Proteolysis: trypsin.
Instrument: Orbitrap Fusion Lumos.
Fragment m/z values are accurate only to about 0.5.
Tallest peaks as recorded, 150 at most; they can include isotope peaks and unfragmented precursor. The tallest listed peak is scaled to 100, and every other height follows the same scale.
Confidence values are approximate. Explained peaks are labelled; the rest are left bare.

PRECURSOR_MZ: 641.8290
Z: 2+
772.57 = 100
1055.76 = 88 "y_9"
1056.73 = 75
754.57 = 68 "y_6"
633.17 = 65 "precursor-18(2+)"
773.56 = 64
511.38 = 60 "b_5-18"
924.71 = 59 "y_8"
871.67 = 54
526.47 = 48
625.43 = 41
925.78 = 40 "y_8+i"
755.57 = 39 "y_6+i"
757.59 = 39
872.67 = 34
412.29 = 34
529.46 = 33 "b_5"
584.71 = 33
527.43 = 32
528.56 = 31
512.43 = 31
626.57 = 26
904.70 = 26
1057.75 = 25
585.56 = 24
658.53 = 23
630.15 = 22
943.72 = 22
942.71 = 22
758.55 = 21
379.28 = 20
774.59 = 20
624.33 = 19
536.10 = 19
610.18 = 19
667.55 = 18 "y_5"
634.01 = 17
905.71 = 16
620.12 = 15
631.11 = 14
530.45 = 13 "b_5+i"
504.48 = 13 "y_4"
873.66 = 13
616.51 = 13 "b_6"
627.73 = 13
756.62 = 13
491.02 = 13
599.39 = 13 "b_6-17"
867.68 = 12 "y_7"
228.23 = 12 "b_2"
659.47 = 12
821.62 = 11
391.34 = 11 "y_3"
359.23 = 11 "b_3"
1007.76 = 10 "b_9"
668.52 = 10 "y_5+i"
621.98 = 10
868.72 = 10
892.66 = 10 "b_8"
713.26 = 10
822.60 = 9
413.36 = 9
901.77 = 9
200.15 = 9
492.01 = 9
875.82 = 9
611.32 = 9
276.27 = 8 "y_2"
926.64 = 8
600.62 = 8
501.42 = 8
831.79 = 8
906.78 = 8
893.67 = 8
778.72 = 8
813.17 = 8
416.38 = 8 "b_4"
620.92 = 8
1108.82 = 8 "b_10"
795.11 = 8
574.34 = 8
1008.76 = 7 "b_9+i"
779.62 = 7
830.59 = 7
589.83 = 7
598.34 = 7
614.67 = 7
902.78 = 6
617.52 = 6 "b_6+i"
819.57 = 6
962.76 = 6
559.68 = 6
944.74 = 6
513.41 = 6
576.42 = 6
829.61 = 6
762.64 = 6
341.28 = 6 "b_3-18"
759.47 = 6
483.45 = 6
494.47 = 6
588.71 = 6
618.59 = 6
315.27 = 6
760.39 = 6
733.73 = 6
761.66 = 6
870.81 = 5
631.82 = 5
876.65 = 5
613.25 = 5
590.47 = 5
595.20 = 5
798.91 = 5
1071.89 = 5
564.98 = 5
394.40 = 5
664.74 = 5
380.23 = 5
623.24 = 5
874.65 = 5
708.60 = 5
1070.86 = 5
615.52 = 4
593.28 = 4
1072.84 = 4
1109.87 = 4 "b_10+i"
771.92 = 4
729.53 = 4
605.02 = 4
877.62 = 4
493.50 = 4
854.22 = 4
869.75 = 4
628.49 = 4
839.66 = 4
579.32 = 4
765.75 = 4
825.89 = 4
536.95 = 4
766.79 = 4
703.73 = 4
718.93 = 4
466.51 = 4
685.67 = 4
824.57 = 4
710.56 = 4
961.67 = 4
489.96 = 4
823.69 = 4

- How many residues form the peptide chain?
  It contains 11 residues.

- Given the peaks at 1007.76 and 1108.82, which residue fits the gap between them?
  Subtraction gives 101.06, which matches the residue mass of threonine (T) (101.05).

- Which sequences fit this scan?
  NIMGISYLDTR
ID confidence: very strong, 99%
Not ruled out: none

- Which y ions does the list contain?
  y2, y3, y4, y5, y6, y7, y8 and y9.